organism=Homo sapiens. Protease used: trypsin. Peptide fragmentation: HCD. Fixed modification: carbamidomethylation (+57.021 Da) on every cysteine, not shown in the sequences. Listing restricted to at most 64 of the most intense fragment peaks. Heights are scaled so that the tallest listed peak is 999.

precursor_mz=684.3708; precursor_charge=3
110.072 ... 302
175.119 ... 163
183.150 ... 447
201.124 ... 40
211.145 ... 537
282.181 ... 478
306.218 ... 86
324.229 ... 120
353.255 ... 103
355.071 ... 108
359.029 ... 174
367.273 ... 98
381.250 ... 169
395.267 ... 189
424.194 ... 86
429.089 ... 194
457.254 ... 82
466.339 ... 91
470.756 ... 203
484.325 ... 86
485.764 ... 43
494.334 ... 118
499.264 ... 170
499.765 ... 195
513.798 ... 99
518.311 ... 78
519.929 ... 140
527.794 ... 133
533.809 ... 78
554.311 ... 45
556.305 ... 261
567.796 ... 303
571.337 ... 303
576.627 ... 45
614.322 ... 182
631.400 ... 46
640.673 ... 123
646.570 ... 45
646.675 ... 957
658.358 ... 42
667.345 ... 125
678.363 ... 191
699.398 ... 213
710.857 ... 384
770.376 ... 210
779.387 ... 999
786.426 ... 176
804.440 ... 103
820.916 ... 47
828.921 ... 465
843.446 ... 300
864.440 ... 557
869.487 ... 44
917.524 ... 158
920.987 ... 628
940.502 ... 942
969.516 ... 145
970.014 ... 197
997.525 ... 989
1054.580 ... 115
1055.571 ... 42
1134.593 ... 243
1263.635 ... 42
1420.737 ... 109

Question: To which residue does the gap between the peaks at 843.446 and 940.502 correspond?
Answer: A difference of 97.056 is observed; it matches proline (P), residue mass 97.053.

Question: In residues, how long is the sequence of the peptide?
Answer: It contains 20 residues.

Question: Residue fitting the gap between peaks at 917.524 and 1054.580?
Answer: Taking the difference yields 137.056, in agreement with histidine (H), residue mass 137.059.

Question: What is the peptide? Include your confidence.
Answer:
1) LPLAVHSAQHGPGSGAPWLR [99%]

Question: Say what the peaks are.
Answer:
| m/z | ion |
|---|---|
| 175.119 | y1 |
| 571.337 | y4 |
| 699.398 | y6 |
| 786.426 | y7 |
| 843.446 | y8 |
| 940.502 | y9 |
| 470.756 | y9++ |
| 997.525 | y10 |
| 499.264 | y10++ |
| 1134.593 | y11 |
| 567.796 | y11++ |
| 667.345 | y13++ |
| 710.857 | y14++ |
| 779.387 | y15++ |
| 828.921 | y16++ |
| 864.440 | y17++ |
| 576.627 | y17+++ |
| 920.987 | y18++ |
| 614.322 | y18+++ |
| 969.516 | y19++ |
| 646.675 | y19+++ |
| 211.145 | b2 |
| 324.229 | b3 |
| 395.267 | b4 |
| 494.334 | b5 |
| 631.400 | b6 |
| 917.524 | b9 |
| 1054.580 | b10 |
| 527.794 | b10++ |
| 556.305 | b11++ |
| 457.254 | y3-NH3 |
| 554.311 | y4-NH3 |
| 770.376 | y15-H2O++ |
| 306.218 | b3-H2O |
| 183.150 | a2 |
| 367.273 | a4 |
| 466.339 | a5 |
| 678.363 | precursor-H2O+++ |
| 282.181 | PLA internal |
| 381.250 | PLAV internal |
| 424.194 | HSAQ internal |
| 518.311 | PLAVH internal |
| 110.072 | imm. H |
| 499.765 | y10++ isotope |
| 970.014 | y19++ isotope |